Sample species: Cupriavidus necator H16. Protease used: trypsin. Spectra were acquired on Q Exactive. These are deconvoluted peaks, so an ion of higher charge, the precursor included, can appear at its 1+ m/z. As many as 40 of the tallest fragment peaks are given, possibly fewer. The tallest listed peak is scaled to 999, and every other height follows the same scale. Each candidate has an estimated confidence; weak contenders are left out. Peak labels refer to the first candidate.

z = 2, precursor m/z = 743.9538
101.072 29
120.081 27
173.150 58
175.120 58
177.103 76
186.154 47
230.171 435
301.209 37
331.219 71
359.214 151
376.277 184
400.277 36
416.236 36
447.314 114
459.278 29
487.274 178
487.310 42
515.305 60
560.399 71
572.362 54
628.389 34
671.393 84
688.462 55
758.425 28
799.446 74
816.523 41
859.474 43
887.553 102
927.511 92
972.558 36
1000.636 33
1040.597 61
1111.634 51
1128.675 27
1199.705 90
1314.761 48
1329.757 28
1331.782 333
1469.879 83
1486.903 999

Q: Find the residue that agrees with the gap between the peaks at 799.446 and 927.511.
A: The step is 128.065; glutamine (Q) has residue mass 128.059 and matches it.

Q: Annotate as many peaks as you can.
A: [(1486.903, "p+"), (230.171, "whole tag"), (376.277, "y1+"), (487.274, "b2+"), (359.214, "b1+"), (447.314, "y2+"), (887.553, "y6+"), (927.511, "b6+"), (671.393, "b4+"), (799.446, "b5+"), (560.399, "y3+"), (331.219, "a1+"), (1040.597, "b7+"), (688.462, "y4+"), (572.362, "a3+"), (1111.634, "b8+"), (816.523, "y5+"), (1000.636, "y7+"), (459.278, "a2+"), (101.072, "immonium Q")]

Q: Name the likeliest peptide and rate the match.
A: [TMT6plex]-EQIAQQLAK[TMT6plex]
Est. probability: 0.99
Also possible: -

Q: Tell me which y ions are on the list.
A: y1, y2, y3, y4, y5, y6 and y7.